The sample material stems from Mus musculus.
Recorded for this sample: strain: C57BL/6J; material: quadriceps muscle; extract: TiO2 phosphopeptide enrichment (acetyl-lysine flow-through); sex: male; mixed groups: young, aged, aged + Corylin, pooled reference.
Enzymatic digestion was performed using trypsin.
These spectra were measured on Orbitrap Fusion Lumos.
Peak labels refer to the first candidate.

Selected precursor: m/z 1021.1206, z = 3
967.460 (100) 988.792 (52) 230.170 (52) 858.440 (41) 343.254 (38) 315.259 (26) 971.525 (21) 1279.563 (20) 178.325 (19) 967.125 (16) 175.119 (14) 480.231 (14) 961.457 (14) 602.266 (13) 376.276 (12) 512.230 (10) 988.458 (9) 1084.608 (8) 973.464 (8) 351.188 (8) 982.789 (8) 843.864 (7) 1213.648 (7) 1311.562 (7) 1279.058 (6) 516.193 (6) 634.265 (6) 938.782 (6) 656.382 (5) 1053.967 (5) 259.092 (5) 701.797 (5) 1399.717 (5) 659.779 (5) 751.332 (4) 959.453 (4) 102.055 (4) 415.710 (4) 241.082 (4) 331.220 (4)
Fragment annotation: 175.119 y_1 +R, 331.220 y_2 +R, 512.230 y_8++, 634.265 y_10++ +ED, 343.254 b_1 +[TMT6plex]-L, 656.382 b_4 +PSE, 858.440 b_6 +SD, 971.525 b_7 +L, 1084.608 b_8 +L, 1213.648 b_9 +E, 1399.717 b_11 +GE, 959.453 y_8-CH4SO, 480.231 y_8-CH4SO++, 602.266 y_10-CH4SO++, 315.259 a_1, 988.458 prec-H3PO4+++, 516.193 int. PSESD, 102.055 immonium E, 230.170 whole tag
First choice: [TMT6plex]-LPSESDLLEGEVT[Phospho]DEDEEAEM[Oxidation]SRR (85%)
PTMs: a TMT 6/10/11-plex tag on the N-terminus, phosphorylation on T13 and oxidation on M21; Molecular formula: C118[13C]4H199N31[15N]O55PS; Error: +2.6 ppm; Explained intensity: 48%; Bond coverage: 11 of 23; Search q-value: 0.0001; Measured neutral mass: 3060.340 Da; Order taken from the database: P2-E4, S5-D6, G10-E11, V12-D14, E15-D16, E17-S22